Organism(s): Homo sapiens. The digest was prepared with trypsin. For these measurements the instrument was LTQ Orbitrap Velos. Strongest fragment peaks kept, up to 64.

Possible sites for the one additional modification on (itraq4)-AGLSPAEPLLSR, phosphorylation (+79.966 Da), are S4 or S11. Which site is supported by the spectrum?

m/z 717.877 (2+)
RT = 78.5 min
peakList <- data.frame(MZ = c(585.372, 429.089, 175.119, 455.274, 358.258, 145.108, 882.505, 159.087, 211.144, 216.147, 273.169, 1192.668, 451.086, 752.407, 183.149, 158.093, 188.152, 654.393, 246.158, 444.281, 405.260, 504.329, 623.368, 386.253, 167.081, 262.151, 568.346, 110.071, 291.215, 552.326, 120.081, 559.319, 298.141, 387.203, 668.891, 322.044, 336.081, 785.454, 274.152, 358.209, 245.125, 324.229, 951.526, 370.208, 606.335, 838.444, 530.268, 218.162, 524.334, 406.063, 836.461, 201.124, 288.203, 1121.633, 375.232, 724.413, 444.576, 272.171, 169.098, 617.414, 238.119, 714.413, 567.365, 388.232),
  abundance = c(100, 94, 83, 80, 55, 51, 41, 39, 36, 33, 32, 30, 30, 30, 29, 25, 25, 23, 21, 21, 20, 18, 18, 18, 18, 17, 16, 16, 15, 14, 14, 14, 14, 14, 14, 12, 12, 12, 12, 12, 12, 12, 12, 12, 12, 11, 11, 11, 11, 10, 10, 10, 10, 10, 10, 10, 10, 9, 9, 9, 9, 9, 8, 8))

The site of modification is S4; the peptide is (itraq4)-AGLS(ph)PAEPLLSR. On the basis of y(2) at 262.151, y(5) at 585.372 and y(8) at 882.505, the site that fits is S4, not S11.

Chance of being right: 99%
Identified fragments: 145.108 = cleaved tag; 158.093 = y(1)-NH3; 169.098 = internal PA; 175.119 = y(1); 183.149 = internal PL-CO; 188.152 = a(1); 201.124 = internal LS; 211.144 = internal PL; 216.147 = b(1); 245.125 = y(2)-NH3; 262.151 = y(2); 273.169 = b(2); 298.141 = internal PAE; 324.229 = internal PLL; 358.209 = y(3)-NH3; 358.258 = a(3); 375.232 = y(3); 386.253 = b(3); 455.274 = b(4)-H3PO4; 552.326 = b(5)-H3PO4; 567.365 = y(5)-H2O; 568.346 = y(5)-NH3; 585.372 = y(5); 623.368 = b(6)-H3PO4; 668.891 = precursor-H3PO4^2; 714.413 = y(6); 752.407 = b(7)-H3PO4; 785.454 = y(7); 882.505 = y(8); 951.526 = y(9)-H3PO4; 1121.633 = y(11)-H3PO4